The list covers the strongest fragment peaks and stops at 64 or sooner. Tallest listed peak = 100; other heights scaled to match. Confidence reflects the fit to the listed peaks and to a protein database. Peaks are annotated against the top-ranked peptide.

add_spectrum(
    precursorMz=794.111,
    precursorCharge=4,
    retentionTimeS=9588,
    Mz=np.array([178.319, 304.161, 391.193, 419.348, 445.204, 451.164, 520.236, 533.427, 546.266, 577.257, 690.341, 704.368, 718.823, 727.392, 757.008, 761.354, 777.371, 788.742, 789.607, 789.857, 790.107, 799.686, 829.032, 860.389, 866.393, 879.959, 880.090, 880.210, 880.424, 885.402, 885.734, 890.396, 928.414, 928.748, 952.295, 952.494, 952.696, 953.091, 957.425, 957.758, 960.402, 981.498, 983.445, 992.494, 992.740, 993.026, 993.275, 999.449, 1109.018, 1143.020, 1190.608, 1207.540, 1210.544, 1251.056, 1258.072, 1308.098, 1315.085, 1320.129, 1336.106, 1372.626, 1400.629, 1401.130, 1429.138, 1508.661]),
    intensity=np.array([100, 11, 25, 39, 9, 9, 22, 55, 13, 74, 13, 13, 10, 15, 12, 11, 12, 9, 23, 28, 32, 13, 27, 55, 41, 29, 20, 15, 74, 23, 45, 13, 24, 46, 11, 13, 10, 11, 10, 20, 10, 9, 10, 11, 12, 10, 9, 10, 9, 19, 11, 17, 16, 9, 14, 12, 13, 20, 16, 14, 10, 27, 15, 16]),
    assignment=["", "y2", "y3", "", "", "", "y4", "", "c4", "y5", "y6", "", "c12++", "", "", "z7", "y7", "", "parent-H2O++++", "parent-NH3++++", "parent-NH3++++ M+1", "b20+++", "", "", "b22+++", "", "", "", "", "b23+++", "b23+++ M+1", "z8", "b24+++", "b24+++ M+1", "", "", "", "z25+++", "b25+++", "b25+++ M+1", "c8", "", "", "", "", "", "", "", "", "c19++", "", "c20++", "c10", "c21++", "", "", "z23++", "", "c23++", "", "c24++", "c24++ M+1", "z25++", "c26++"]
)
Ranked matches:
1) YHDLDSPDHLEPLFAWAMEESLGESER, firm
Modifications: none | Calculated monoisotopic mass: 3172.4084 Da | Share of listed intensity explained: 51% | Bond coverage: 13 of 26 | Neutral mass: 3172.415 Da | Residues whose order the peaks leave open: Y1-H2, D3-L4, D5-D8, H9-L10, E11-P12, L13-E19

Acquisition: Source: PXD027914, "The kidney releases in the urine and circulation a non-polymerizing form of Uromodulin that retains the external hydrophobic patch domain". Recorded for this sample: organism: Homo sapiens; method: Orbitrap Fusion Lumos, trypsin digest, EThcD. The sample was digested using trypsin. Fragmentation: EThcD.